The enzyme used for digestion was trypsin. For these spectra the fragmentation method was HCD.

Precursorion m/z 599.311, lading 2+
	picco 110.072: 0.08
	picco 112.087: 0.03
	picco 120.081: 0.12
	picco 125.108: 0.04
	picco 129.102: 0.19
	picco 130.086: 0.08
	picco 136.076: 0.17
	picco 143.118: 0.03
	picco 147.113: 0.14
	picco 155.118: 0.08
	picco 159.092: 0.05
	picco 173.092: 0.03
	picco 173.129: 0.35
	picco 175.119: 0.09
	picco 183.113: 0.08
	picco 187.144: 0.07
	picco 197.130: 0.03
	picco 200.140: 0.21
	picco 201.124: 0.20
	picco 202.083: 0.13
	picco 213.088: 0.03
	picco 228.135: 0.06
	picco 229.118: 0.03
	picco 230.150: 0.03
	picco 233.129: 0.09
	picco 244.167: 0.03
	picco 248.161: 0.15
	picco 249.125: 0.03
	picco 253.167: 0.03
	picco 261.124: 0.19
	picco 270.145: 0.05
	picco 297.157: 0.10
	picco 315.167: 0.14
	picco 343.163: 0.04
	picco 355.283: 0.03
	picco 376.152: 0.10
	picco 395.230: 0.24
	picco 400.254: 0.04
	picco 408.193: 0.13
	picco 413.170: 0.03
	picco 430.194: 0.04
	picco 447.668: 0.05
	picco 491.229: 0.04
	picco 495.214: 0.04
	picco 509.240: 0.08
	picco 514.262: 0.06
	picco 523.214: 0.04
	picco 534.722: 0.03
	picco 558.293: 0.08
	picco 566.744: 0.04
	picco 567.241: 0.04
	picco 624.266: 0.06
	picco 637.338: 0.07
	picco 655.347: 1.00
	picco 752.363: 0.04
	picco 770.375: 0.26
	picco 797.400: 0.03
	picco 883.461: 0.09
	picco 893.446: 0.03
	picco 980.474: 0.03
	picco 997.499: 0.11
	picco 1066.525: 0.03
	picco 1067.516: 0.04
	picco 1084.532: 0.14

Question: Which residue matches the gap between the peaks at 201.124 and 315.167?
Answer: The step is 114.043; asparagine (N) has residue mass 114.043 and matches it.

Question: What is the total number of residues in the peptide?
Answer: Residue count: 10.

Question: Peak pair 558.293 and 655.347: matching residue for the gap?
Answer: The interval measures 97.054 and matches proline (P), residue mass 97.053.

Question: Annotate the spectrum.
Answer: 147.113 -> y1 +K; 248.161 -> y2 +T; 395.230 -> y3 +F; 558.293 -> y4 +Y; 655.347 -> y5 +P; 770.375 -> y6 +D; 883.461 -> y7 +I; 997.499 -> y8 +N; 1084.532 -> y9 +S; 201.124 -> b2 +LS; 315.167 -> b3 +N; 129.102 -> y1-18; 130.086 -> y1-17; 230.150 -> y2-18; 637.338 -> y5-18; 752.363 -> y6-18; 980.474 -> y8-17; 1066.525 -> y9-18; 1067.516 -> y9-17; 183.113 -> b2-18; 297.157 -> b3-18; 173.129 -> a2; 200.140 -> NI-28 internal; 202.083 -> SN internal; 213.088 -> DP internal; 228.135 -> NI internal; 229.118 -> ID internal; 233.129 -> PY-28 internal; 249.125 -> FT internal; 261.124 -> PY internal; 343.163 -> NID internal; 376.152 -> DPY internal; 408.193 -> PYF internal; 430.194 -> SNID internal; 509.240 -> PYFT internal; 120.081 -> imm(F); 136.076 -> imm(Y)

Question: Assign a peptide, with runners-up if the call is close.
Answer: LSNIDPYFTK
How sure: very high, 99%

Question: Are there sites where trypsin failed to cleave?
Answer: None were missed.

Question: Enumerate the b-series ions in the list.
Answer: b2 and b3.

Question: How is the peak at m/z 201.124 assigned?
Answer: The signal at m/z 201.124 corresponds to b2, namely the first 2 residues (LS), charge 1+.